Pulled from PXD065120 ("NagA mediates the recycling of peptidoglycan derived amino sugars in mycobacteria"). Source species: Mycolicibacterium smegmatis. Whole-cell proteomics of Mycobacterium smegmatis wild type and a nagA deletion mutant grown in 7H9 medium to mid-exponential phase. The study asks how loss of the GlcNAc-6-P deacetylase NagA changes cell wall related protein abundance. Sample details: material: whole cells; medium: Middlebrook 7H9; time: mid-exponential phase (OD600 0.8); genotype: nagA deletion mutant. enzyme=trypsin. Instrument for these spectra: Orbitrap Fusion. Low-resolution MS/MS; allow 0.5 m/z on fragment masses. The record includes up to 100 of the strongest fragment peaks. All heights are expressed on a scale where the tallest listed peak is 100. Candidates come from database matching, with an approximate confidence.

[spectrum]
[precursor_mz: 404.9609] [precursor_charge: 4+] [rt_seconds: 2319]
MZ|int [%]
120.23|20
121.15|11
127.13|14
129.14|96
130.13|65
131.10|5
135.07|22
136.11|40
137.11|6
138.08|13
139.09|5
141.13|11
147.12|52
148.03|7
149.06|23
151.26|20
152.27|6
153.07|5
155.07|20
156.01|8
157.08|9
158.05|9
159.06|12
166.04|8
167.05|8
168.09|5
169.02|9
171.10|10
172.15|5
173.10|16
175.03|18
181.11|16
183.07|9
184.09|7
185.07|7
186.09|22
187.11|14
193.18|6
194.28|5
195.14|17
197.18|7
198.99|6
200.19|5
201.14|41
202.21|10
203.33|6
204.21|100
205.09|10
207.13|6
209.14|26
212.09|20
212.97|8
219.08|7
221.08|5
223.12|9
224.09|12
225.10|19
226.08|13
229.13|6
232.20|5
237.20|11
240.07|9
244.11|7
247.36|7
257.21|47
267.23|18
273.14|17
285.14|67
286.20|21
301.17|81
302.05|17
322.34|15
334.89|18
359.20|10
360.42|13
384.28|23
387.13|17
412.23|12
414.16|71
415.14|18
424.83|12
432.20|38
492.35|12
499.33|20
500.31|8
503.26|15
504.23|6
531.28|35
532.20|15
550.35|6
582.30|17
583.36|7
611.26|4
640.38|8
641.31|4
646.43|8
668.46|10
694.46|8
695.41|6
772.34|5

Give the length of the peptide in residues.
Residues: 13.

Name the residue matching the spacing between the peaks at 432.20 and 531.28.
Gap 99.08: valine (V), residue mass 99.07.

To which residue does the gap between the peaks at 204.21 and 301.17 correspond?
They sit 96.96 apart, and that matches proline (P) (residue mass 97.05).

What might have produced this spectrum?
- HFFVHYKDLEPGK, probability 0.99

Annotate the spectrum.
120.23 F immonium, 129.14 y1-H2O, 136.11 Y immonium, 147.12 y1, 151.26 y3^2, 186.09 y2-H2O, 204.21 y2, 257.21 a2, 285.14 b2, 301.17 y3, 334.89 b5^2, 412.23 y4-H2O, 414.16 b3-H2O, 415.14 b3-H2O 13C, 432.20 b3, 503.26 a4, 531.28 b4, 532.20 b4 13C, 640.38 a5 or y6-H2O